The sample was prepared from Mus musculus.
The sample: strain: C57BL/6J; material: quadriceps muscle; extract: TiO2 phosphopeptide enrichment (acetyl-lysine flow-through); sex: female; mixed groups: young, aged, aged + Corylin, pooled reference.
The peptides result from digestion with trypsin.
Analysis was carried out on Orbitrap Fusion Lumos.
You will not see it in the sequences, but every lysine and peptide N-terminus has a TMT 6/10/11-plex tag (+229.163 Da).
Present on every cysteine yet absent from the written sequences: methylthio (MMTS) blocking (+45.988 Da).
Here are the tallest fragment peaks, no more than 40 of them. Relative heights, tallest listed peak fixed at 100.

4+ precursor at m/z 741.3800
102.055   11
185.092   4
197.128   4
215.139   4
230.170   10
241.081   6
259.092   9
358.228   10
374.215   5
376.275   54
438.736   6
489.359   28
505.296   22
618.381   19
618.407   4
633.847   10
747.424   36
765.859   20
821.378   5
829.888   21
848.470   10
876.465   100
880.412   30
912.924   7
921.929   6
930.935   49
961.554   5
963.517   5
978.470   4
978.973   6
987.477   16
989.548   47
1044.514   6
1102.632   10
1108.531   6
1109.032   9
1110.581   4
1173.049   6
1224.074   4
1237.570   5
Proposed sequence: QFLEELLTTQCDRFSQ(deam)EEIK, very likely
Molecular formula: C124[13C]8H210N28[15N]2O42S2 | Calculated monoisotopic mass: 2961.4869 Da | Mass error: +1.3 ppm | Matched intensity: 95% | Backbone bonds with an ion: 17 of 19
Fragment matches:
immonium E: 102.055
internal LT-18: 197.128
internal LT: 215.139
intact tag: 230.170
internal EE-18: 241.081
internal EE: 259.092
b1: 358.228
y1: 376.275
y2: 489.359
b2: 505.296
b3: 618.381
y3: 618.407
y8^2: 633.847
b4: 747.424
y10^2: 765.859
y11-17^2: 821.378
y11^2: 829.888
a5: 848.470
b5: 876.465
y12^2: 880.412
y13-18^2: 921.929
y13^2: 930.935
a6: 961.554
y6: 963.517
y14-18^2: 978.470
y14-17^2: 978.973
y14^2: 987.477
b6: 989.548
b7: 1102.632
b16^2: 1108.531
b16^2 iso1: 1109.032
y7: 1110.581
b17^2: 1173.049
b18^2: 1237.570